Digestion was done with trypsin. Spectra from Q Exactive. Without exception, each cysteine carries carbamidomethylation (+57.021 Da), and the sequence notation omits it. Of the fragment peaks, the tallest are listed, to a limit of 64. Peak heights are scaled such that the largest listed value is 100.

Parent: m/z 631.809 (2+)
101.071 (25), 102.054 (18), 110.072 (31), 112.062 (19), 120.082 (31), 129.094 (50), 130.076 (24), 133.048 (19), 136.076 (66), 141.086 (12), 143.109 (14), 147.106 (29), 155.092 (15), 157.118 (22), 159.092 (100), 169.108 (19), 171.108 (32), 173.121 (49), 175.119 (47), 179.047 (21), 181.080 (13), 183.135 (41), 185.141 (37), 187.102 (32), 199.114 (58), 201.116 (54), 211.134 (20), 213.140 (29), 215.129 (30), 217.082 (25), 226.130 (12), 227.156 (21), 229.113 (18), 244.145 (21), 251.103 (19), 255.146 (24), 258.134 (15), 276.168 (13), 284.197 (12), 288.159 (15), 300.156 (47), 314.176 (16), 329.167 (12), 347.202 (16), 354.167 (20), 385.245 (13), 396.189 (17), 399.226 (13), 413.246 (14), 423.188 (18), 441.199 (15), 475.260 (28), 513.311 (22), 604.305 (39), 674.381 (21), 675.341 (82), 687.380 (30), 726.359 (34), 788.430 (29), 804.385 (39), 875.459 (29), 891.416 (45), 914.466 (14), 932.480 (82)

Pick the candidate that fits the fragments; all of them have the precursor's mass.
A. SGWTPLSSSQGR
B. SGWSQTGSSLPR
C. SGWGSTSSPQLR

The answer is C. How many b and y ions match? 2 for A, 2 for B and 6 for C.

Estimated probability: 0.98
Fragment matches: 175.119 -> y(1); 513.311 -> y(4); 687.380 -> y(6); 788.430 -> y(7); 875.459 -> y(8); 932.480 -> y(9); 914.466 -> y(9)-H2O; 101.071 -> imm Q; 159.092 -> imm W
Apparently also in the isolation window: QELSEAEQATR/2 at m/z 631.30, with 276.168 -> y(2); 347.202 -> y(3); 475.260 -> y(4); 604.305 -> y(5); 675.341 -> y(6); 804.385 -> y(7); 891.416 -> y(8)